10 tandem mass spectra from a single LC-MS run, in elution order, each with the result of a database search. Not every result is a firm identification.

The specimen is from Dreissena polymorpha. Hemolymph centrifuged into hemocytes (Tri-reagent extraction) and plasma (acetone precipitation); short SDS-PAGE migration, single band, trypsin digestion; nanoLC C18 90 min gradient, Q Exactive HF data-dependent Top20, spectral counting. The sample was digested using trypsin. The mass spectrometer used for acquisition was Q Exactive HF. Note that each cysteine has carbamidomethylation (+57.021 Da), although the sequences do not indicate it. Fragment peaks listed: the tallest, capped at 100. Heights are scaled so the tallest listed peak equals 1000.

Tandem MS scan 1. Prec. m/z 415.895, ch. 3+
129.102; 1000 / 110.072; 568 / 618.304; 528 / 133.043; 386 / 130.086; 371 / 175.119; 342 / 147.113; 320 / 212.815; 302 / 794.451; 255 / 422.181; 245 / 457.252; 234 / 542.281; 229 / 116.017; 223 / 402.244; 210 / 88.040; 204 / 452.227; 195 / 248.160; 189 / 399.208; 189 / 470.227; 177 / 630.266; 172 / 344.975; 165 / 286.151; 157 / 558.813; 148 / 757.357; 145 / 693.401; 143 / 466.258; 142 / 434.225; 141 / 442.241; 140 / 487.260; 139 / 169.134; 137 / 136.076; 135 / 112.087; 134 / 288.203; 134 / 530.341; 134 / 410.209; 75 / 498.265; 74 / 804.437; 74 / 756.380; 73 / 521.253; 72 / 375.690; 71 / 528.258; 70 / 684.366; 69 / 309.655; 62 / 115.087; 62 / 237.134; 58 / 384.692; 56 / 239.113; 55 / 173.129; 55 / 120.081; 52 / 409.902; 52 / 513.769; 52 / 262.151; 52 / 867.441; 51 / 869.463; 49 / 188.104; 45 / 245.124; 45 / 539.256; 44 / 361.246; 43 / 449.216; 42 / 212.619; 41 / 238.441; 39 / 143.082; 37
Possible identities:
  NTVHTYKNLR, 0.98
Annotated peaks: {"110.072": "Imm-H", "112.087": "Imm-R-NH3", "136.076": "Imm-Y", "175.119": "y1", "188.104": "a2", "288.203": "y2", "402.244": "y3", "452.227": "b4", "457.252": "y7-H2O++", "466.258": "y7++", "530.341": "y4", "693.401": "y5", "794.451": "y6"}

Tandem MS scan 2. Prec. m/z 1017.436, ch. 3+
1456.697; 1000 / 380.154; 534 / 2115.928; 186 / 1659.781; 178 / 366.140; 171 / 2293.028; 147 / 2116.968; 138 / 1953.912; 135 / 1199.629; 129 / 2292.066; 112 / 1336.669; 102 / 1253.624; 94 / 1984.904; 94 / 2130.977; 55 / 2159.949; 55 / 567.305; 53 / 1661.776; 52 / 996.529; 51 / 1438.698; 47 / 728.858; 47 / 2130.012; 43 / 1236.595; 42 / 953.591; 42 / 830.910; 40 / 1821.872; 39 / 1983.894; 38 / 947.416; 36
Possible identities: no peptide assigned

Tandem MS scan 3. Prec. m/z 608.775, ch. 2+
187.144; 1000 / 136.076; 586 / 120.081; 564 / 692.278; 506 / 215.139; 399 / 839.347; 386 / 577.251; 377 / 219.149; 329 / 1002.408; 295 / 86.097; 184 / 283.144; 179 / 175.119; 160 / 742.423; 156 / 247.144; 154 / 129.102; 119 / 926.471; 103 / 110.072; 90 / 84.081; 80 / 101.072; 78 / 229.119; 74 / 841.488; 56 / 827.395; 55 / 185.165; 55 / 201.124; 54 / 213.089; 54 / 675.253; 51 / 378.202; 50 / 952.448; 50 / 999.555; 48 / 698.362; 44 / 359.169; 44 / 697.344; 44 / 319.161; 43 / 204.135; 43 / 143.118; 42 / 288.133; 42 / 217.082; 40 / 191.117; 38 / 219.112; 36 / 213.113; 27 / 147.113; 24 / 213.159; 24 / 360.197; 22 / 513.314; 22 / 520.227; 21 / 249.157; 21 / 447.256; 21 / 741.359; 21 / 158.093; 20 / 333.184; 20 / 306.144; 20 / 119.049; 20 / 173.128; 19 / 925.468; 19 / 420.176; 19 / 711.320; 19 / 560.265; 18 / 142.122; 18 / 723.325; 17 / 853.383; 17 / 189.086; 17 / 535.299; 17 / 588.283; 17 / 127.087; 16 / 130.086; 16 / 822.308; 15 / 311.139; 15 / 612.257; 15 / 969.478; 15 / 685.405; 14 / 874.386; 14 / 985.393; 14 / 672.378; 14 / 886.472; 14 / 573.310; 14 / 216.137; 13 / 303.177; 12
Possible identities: unknown

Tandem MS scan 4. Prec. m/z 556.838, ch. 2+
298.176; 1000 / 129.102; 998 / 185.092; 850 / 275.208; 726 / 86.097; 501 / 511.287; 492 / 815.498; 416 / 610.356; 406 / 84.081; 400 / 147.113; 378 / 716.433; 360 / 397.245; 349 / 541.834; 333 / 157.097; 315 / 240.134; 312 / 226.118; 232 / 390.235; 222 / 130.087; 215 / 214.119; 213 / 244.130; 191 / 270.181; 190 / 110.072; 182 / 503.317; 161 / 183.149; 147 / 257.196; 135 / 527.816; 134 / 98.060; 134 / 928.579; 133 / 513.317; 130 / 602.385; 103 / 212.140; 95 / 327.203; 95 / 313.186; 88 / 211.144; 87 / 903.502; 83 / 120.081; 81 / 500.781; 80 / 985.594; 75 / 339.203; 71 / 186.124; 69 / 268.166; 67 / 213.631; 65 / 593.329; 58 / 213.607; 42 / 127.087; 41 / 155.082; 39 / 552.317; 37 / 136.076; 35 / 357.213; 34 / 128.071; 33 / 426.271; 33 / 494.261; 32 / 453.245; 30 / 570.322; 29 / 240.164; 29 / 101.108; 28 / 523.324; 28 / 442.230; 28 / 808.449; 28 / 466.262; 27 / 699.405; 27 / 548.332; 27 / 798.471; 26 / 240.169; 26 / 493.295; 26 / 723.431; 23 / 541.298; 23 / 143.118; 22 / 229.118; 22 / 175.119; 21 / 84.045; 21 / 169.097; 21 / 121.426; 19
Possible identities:
  KGEPVVKEVK, 0.45
Annotated peaks: {"84.045": "Imm-E-H2O", "84.081": "Imm-K-NH3", "101.108": "a1", "129.102": "y1-H2O", "130.087": "y1-NH3", "147.113": "y1", "169.097": "b2-NH3", "186.124": "b2", "357.213": "y3-H2O", "494.261": "b5-NH3", "503.317": "y4", "511.287": "b5", "593.329": "b6-NH3", "602.385": "y5", "610.356": "b6"}

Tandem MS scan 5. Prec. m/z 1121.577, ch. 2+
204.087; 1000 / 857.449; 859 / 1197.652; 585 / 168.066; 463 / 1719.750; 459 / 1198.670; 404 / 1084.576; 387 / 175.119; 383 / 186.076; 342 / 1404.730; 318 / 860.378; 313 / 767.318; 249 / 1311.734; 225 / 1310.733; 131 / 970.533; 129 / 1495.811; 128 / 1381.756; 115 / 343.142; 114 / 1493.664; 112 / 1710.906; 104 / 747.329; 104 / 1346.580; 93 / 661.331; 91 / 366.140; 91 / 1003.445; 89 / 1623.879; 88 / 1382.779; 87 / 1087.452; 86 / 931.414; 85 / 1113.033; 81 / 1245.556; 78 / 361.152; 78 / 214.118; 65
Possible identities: not identified

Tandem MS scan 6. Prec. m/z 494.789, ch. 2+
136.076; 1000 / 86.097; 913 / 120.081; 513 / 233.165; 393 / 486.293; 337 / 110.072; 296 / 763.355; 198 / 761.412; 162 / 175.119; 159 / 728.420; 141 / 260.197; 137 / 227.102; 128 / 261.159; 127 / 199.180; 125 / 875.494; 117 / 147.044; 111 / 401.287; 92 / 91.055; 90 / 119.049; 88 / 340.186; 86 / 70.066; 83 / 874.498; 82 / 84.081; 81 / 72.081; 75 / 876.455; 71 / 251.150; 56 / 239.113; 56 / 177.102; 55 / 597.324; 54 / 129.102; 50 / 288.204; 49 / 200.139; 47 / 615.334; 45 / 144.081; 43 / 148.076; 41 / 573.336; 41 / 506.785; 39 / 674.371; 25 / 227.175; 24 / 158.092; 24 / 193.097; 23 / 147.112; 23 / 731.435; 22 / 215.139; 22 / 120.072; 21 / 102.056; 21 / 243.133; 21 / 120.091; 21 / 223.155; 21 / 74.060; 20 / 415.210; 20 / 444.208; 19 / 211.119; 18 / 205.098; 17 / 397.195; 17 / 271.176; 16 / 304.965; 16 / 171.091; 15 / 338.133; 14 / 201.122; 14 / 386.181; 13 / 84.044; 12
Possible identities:
  LFIEPEIK, 0.95
Annotated peaks: {"70.066": "Imm-P", "84.044": "Imm-E-H2O", "84.081": "Imm-K-NH3", "86.097": "Imm-L/I", "102.056": "Imm-E", "120.081": "Imm-F", "129.102": "y1-H2O", "147.112": "y1", "215.139": "int IE-CO", "227.102": "int EP", "233.165": "a2", "243.133": "int IE", "260.197": "y2", "261.159": "b2", "340.186": "int IEP", "486.293": "y4", "597.324": "y5-H2O", "615.334": "y5", "728.420": "y6", "875.494": "y7"}
Probably co-isolated: YGFTHLSTGDLLR (3+, m/z 493.92): y1 175.119, y2 288.204, y3 401.287, y5 573.336, y7 761.412, y8 874.498

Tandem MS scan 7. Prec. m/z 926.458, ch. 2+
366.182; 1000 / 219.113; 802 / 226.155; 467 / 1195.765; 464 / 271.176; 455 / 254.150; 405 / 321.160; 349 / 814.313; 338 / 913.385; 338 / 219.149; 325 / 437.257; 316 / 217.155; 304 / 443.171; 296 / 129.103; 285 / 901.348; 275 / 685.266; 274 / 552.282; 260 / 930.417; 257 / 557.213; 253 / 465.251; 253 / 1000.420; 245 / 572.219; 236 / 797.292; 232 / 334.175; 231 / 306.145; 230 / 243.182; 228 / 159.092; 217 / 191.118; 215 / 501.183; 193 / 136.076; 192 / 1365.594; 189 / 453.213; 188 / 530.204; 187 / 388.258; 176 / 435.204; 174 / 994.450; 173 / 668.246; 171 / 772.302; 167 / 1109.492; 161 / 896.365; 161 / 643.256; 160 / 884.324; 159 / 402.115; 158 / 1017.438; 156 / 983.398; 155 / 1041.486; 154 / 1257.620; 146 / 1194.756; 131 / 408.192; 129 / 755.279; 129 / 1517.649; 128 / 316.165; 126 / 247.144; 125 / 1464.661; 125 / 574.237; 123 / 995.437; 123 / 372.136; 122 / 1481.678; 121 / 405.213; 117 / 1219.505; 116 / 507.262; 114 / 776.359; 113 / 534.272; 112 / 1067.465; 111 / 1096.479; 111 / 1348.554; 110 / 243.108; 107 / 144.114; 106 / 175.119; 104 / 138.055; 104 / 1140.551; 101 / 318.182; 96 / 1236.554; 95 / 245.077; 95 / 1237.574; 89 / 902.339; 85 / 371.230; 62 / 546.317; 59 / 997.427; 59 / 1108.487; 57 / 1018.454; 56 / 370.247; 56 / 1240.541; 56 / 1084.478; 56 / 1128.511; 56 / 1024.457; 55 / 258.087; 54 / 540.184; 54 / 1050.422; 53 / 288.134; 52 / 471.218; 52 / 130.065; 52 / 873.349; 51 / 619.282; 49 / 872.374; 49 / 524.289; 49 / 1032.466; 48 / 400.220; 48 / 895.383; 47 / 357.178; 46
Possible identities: no confident match

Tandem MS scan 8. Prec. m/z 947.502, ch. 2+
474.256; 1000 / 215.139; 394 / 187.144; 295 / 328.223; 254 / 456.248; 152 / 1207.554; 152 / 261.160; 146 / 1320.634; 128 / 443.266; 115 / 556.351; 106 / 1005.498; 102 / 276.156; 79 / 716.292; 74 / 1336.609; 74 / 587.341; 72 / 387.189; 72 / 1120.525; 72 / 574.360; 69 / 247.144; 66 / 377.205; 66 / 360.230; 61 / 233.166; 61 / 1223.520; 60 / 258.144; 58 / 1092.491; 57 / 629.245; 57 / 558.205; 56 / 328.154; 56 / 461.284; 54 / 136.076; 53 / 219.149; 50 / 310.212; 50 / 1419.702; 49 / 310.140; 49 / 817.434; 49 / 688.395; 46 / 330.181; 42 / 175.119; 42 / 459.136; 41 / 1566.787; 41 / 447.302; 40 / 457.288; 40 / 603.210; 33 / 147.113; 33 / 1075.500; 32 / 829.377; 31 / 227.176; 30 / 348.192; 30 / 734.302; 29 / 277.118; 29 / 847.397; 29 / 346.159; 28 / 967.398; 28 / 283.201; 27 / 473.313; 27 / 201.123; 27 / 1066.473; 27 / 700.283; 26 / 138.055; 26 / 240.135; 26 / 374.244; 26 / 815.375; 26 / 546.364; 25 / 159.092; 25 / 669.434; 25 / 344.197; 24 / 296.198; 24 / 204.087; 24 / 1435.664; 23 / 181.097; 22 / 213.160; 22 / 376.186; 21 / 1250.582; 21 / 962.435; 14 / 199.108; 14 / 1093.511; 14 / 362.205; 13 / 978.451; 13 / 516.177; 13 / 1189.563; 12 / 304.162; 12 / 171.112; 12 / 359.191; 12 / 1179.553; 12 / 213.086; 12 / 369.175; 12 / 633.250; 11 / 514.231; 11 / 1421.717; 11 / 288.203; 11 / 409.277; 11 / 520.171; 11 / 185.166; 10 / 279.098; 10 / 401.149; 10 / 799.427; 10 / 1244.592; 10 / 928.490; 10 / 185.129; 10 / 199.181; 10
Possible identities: none found

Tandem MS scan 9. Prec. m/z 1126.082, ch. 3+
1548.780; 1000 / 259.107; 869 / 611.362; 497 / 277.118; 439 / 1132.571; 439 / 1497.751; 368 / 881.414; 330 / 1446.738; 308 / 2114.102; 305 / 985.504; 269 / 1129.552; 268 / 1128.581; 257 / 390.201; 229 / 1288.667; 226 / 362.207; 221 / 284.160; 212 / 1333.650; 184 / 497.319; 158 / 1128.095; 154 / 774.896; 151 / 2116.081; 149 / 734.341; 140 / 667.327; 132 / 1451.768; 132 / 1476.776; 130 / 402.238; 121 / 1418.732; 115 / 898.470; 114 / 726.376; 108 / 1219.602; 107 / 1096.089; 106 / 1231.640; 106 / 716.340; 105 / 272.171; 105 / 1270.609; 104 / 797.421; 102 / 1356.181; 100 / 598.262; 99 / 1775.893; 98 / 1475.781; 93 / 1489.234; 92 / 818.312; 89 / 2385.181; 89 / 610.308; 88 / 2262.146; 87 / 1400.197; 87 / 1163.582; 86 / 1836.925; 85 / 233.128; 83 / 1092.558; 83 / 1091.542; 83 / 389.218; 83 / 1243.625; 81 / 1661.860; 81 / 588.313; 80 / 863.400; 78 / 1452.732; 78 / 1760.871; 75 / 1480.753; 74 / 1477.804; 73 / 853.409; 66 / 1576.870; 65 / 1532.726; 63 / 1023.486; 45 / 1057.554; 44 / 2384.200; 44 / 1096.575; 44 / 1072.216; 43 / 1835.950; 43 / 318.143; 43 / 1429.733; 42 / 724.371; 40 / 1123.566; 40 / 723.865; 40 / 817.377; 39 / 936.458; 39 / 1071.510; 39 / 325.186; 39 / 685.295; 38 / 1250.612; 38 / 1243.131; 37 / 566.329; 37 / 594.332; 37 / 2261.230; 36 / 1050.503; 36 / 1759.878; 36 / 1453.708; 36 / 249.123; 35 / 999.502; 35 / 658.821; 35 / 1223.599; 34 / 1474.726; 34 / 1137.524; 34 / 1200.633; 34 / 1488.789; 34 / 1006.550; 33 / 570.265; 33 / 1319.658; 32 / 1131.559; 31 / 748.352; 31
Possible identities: no reliable match

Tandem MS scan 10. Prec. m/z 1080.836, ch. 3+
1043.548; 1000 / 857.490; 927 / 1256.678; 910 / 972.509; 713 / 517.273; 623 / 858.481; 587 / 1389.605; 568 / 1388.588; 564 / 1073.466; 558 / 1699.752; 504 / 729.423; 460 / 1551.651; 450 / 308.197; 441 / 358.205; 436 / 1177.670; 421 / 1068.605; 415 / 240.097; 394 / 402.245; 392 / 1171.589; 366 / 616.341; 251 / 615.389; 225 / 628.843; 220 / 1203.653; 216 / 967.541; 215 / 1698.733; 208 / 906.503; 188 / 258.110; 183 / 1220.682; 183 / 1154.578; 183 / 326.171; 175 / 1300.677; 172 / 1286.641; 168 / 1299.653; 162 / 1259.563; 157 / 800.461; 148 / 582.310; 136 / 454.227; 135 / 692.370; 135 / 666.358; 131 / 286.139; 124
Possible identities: not identified
Seems to contain ions of: DGVTWYDHVWEYFIEQQADGALVDNLR (3+, m/z 1080.51): y3 402.245, y4 517.273, y5 616.341, y6 729.423, y7 800.461, y8 857.490, y9 972.509, y10 1043.548, b9 1073.466, b11 1388.588, b12 1551.651, b13 1698.733